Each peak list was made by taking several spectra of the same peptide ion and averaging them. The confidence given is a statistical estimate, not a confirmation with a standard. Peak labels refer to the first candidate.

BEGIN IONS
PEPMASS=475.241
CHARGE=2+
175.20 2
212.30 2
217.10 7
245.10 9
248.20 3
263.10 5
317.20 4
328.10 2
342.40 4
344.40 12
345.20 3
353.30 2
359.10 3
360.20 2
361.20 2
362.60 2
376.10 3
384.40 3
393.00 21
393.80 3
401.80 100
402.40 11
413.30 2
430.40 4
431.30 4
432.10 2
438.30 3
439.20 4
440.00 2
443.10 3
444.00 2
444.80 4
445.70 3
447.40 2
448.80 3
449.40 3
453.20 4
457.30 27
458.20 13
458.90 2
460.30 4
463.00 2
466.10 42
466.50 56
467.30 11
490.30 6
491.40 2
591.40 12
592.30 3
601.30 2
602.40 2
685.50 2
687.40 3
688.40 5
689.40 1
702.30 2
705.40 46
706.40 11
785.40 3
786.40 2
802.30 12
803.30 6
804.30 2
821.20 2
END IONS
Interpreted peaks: 217.10: a2; 245.10: b2; 248.20: y2; 344.40: y6-18^2+; 393.00: y7-18^2+; 401.80: y7^2+; 460.30: b4; 466.50: p-18^2+; 490.30: y4; 491.40: y4 M+1; 591.40: y5; 592.30: y5 M+1; 687.40: y6-18; 688.40: y6-17; 689.40: y6-17 M+1; 705.40: y6; 706.40: y6 M+1; 802.30: y7
Candidate: FPNTNQTK (confidence 99%)
Theoretical neutral mass: 948.4665 Da; Share of listed intensity explained: 59%; Backbone bonds with an ion: 5 of 7; Residues whose order the peaks leave open: N5-Q6, T7-K8

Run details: Taxon: Schizosaccharomyces pombe. The method of fragmentation was CID. Low-resolution MS/MS; allow 0.5 m/z on fragment masses.